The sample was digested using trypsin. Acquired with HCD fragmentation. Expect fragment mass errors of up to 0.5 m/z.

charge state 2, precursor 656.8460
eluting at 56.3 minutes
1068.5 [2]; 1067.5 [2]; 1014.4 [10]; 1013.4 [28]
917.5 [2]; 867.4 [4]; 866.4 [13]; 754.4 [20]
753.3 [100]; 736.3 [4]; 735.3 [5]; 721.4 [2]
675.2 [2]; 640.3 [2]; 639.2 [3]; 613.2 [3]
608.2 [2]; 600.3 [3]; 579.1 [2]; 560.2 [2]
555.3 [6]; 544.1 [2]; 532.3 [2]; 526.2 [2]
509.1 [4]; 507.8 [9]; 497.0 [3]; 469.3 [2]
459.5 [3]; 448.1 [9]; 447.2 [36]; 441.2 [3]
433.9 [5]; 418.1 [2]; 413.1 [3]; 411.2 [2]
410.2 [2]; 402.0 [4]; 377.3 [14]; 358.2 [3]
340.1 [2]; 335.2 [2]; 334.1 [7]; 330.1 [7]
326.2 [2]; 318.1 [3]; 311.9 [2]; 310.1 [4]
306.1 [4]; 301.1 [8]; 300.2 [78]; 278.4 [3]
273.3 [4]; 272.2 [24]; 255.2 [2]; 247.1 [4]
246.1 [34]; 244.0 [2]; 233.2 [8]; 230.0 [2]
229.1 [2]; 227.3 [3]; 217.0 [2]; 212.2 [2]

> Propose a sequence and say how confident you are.
LWFIPTHGDAR (99%)

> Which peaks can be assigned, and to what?
- 753.3: y7
- 300.2: b2
- 447.2: b3
- 246.1: y2
- 1013.4: y9
- 272.2: a2
- 754.4: y7 isotope
- 377.3: y7++
- 866.4: y8
- 1014.4: y9 isotope
- 448.1: b3 isotope
- 555.3: y5
- 735.3: y7-H2O
- 600.3: y10++
- 1067.5: b9
- 229.1: y2-NH3
- 1068.5: b9 isotope
- 418.1: y4
- 532.3: a4